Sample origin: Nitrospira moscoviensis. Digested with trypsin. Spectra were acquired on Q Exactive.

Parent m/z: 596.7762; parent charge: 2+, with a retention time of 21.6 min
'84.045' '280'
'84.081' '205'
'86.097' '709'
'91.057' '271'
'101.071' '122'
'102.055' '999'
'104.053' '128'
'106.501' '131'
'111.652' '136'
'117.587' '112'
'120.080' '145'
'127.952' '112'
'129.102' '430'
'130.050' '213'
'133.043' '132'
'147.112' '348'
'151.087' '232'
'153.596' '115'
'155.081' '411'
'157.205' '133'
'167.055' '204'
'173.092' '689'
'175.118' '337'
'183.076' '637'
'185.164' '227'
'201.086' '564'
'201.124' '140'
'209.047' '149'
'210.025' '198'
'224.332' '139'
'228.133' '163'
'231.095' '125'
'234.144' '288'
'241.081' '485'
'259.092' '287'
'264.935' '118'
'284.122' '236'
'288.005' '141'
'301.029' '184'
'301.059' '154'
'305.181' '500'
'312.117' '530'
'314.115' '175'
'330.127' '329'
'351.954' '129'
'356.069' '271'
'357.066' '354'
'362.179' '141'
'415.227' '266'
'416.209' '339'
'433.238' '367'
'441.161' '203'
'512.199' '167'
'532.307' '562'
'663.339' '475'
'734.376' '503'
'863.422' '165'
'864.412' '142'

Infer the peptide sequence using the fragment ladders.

From precursor m/z 596.7762 and charge 2+, the neutral mass comes to 1191.538 Da.

Start at 19.018 (water plus a proton) and follow the y series from the C-terminus:
y1 147.112: +128.094 = K
y2 234.144: +87.032 = S
y3 305.181: +71.037 = A
y4 433.238: +128.057 = Q
y5 532.307: +99.069 = V
y6 663.339: +131.032 = M
y7 734.376: +71.037 = A
y8 863.422: +129.046 = E
From: last y ion; to: whole peptide (MH+); difference: 329.12 = a gap of unknown composition

Reading the b ions from the N-terminus, with a proton (1.007) as the start:
b2 201.086: +200.079 = tentatively A + E, or C + P, order unknown
b3 330.127: +129.041 = E

From these steps alone: [200.079]EEAMVQASK.

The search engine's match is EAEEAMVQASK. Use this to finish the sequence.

200.079 Da is EA, whose residues add up to 200.080.
Total: 1191.544 Da calculated, 1191.538 Da from the precursor.

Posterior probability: 99%
Explained peaks: 84.045 is Imm-E-H2O, 84.081 is Imm-K-NH3, 101.071 is Imm-Q, 102.055 is a1, 104.053 is Imm-M, 129.102 is y1-H2O, 147.112 is y1, 173.092 is a2, 183.076 is b2-H2O, 201.086 is b2, 228.133 is internal VQ, 231.095 is internal EE-CO, 234.144 is y2, 241.081 is internal EE-H2O, 259.092 is internal EE, 305.181 is y3, 312.117 is b3-H2O, 330.127 is b3, 415.227 is y4-H2O, 416.209 is y4-NH3, 433.238 is y4, 441.161 is b4-H2O, 512.199 is b5-H2O, 532.307 is y5, 663.339 is y6, 734.376 is y7, 863.422 is y8